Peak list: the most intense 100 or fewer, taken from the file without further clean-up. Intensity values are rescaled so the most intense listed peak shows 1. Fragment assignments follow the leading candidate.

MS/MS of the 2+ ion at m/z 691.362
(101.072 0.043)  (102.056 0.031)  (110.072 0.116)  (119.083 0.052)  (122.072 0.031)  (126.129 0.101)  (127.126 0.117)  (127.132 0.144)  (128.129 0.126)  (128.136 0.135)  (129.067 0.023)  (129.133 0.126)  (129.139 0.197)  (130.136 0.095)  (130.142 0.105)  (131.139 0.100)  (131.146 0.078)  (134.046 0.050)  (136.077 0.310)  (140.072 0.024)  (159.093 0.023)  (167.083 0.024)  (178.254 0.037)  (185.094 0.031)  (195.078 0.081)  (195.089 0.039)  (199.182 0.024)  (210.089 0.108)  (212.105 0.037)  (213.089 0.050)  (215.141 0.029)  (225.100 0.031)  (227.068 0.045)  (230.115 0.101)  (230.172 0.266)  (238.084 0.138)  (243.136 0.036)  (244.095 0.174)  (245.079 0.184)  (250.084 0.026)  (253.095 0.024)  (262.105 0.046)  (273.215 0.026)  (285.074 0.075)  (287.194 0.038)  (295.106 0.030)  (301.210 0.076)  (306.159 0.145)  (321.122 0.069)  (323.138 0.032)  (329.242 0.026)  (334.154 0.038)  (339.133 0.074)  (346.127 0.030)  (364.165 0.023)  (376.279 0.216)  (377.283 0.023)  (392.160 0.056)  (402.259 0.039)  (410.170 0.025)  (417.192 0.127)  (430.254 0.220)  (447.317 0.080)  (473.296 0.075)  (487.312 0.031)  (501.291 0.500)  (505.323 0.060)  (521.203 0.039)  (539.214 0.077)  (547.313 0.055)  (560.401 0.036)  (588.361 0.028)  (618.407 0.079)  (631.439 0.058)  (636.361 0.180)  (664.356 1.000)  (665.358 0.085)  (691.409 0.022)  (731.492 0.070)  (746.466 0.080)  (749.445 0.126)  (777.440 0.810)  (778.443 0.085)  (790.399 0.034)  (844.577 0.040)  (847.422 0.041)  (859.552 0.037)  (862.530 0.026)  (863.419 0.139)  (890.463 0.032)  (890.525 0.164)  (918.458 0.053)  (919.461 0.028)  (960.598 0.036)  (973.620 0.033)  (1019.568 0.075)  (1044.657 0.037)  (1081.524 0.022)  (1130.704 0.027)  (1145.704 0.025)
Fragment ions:
664.356  b4
777.440  b5
501.291  b3
136.077  Y immonium
230.172  cleaved tag
430.254  b2
129.139  reporter
245.079  y2-NH3
636.361  a4
244.095  y2-H2O
890.525  b6
127.132  reporter
863.419  y7-H2O
128.136  reporter
128.129  reporter
129.133  reporter
749.445  a5
127.126  reporter
130.142  reporter
230.115  internal TQ
126.129  reporter
131.139  reporter
130.136  reporter
665.358  b4 M+1
778.443  b5 M+1
131.146  reporter
301.210  b1
1019.568  b7
473.296  a3
134.046  y1
262.105  y2
101.072  Q immonium
402.259  a2
212.105  internal TQ-H2O
243.136  internal IE
102.056  E immonium
346.127  y3-NH3
215.141  internal IE-CO
273.215  a1
862.530  a6
1081.524  y9
Best hit: [TMT6plex]-AEAYLIETQD (firm)
Modifications: a TMT 6/10/11-plex tag on the N-terminus
Molecular formula: C58[13C]4H97N12[15N]O22
Intensity explained: 67%
Cleavages seen: 9 of 9
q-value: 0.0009
Protein: Major membrane immunogen, membrane-anchored lipoprotein (Dhaf_1503, B8FP30)
Protein's organism: Desulfitobacterium hafniense
Residues whose order the peaks leave open: none

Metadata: Sample organism: Desulfitobacterium hafniense DCB-2. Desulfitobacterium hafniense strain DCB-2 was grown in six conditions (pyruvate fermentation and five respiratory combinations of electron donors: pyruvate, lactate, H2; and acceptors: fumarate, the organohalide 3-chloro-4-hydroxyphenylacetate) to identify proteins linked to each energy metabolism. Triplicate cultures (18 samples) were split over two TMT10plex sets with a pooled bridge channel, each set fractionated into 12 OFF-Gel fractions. The sample: strain: DCB-2; material: cells; extract: OFF-Gel peptide fraction; fraction: 01. Cleavage enzyme: trypsin. Spectra from Orbitrap Fusion Lumos, fragmentation method HCD.